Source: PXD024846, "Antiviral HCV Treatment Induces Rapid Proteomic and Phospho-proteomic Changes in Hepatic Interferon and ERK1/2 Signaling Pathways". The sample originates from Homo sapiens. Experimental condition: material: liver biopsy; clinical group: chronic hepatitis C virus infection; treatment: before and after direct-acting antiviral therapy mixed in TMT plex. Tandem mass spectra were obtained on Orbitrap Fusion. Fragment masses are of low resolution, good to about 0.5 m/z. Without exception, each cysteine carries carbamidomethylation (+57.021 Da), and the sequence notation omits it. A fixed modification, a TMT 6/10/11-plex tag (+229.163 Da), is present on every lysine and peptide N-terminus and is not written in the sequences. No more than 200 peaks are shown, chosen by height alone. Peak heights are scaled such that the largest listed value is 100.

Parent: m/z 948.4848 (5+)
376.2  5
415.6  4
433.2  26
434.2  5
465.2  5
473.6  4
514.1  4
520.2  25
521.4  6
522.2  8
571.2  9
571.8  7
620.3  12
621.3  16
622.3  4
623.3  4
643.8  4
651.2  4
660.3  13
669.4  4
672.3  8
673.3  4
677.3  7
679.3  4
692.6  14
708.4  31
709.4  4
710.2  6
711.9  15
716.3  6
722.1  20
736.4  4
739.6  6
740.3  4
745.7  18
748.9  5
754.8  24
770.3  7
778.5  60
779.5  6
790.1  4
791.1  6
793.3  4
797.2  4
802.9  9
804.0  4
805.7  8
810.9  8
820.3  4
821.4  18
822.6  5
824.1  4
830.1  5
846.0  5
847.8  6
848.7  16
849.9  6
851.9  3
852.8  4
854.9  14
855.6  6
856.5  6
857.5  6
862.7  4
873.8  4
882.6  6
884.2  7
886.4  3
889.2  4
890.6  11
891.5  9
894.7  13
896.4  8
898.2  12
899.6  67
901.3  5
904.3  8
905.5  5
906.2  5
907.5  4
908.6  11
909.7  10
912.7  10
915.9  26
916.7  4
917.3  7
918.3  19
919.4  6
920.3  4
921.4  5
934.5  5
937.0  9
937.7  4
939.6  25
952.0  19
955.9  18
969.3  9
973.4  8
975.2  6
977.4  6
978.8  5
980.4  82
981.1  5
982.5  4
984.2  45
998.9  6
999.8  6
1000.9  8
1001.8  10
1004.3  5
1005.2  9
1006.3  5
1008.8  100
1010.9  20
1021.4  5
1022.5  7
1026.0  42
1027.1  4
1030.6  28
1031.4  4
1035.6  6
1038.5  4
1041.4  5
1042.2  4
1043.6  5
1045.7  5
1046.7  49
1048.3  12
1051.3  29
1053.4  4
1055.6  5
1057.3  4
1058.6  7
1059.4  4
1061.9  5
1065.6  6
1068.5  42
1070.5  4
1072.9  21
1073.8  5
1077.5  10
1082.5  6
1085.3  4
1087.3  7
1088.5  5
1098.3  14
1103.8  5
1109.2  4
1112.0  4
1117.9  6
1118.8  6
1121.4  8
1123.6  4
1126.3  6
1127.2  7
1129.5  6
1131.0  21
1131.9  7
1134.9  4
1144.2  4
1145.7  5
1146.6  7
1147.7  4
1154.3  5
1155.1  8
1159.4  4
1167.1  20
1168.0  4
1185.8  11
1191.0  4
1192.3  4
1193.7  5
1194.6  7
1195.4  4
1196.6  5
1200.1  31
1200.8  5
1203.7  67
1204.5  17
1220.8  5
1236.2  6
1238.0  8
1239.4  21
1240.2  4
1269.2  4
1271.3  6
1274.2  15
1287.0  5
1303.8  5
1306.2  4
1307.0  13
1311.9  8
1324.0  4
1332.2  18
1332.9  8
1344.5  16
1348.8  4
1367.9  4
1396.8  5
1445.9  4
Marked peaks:
376.2  y1
433.2  y2
520.2  y3
621.3  y4
708.4  y5
821.4  y6
934.5  y7
1348.8  y11
1046.7  y15++
1155.1  y17++
1203.7  y18++
802.9  y18+++
1239.4  y19++
1332.2  y21++
1200.1  y29+++
854.9  b11++
969.3  b22+++
1344.5  b30+++
1043.6  b6-H3PO4
571.2  b6++ or b7-H3PO4++
620.3  b8-H3PO4++ or b7++
778.5  b17+++ or b18-H3PO4+++
1167.1  b17++ or b18-H3PO4++
434.2  y2 isotope
521.4  y3 isotope
622.3  y4 isotope
709.4  y5 isotope
822.6  y6 isotope
Call: KSSS(ph)VNPVLEETHEGEAPGCEEQKPTSEILSTSGK, 0.40; KSS(ph)SVNPVLEETHEGEAPGCEEQKPTSEILSTSGK, 0.30; KS(ph)SSVNPVLEETHEGEAPGCEEQKPTSEILSTSGK, 0.25
Same sequence; the site is what is uncertain.
Protein: Thiamine transporter 2 (SLC19A3, Q9BZV2)
Location: 209-243
Taxon: Homo sapiens